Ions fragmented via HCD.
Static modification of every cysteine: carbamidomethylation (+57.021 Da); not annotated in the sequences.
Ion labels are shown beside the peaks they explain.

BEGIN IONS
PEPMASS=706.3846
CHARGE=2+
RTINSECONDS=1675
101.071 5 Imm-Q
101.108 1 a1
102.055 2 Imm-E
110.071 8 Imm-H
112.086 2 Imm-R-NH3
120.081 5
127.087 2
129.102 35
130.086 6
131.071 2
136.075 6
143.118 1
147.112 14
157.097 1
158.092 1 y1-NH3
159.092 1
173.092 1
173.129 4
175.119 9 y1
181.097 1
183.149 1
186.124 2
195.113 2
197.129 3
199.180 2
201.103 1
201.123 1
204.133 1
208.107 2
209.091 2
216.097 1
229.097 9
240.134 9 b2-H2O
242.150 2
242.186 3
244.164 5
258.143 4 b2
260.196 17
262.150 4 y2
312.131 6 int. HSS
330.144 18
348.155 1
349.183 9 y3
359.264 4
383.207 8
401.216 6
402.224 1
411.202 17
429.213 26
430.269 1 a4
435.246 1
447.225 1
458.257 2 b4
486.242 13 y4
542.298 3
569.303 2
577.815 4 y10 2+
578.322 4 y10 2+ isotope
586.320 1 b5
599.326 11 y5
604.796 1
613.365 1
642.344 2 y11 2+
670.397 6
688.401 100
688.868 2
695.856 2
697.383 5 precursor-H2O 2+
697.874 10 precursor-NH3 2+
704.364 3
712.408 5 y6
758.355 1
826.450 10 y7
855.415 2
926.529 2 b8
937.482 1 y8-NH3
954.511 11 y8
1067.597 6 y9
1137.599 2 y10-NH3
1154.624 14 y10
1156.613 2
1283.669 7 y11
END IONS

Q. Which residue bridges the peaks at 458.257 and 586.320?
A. Gap: 128.063 | Match: glutamine (Q) | Residue mass: 128.059

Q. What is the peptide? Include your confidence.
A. KESLQNLLHSSR
Conf.: very high, 99%

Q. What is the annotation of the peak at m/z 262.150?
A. The ion at m/z 262.150 is y2, corresponding to the last 2 residues (SR), charge 1+.

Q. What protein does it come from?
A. Protein FAM91A1 (FAM91A1, Q658Y4), residues 752 to 763.

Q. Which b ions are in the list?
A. b2, b4, b5 and b8.